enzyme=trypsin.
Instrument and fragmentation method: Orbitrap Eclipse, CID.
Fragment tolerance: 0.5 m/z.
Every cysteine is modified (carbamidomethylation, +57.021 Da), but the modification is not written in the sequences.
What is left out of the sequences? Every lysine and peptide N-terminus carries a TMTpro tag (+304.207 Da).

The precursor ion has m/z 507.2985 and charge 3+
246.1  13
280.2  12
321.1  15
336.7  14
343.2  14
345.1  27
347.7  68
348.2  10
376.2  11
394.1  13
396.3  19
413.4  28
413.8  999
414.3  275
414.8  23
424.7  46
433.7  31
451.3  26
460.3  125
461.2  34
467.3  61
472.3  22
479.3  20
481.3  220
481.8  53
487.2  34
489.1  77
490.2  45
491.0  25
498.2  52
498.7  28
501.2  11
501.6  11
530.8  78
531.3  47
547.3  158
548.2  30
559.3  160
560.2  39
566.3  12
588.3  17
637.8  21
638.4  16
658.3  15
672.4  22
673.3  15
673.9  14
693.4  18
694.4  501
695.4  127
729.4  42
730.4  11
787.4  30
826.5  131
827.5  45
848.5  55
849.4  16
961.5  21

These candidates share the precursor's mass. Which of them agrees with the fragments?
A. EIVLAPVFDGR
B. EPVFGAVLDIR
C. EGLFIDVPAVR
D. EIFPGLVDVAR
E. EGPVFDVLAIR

Choose D, EIFPGLVDVAR.

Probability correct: 99%
Peak labels: 345.1 (y3), 413.8 (y8 2+), 460.3 (y4), 461.2 (y4 iso1), 472.3 (b6-H2O 2+), 481.3 (b6 2+), 487.2 (y9 2+), 530.8 (b7 2+), 547.3 (b2), 548.2 (b2 iso1), 559.3 (y5), 560.2 (y5 iso1), 637.8 (b9 2+), 672.4 (y6), 694.4 (b3), 695.4 (b3 iso1), 729.4 (y7), 730.4 (y7 iso1), 826.5 (y8), 827.5 (y8 iso1), 848.5 (b5), 849.4 (b5 iso1), 961.5 (b6)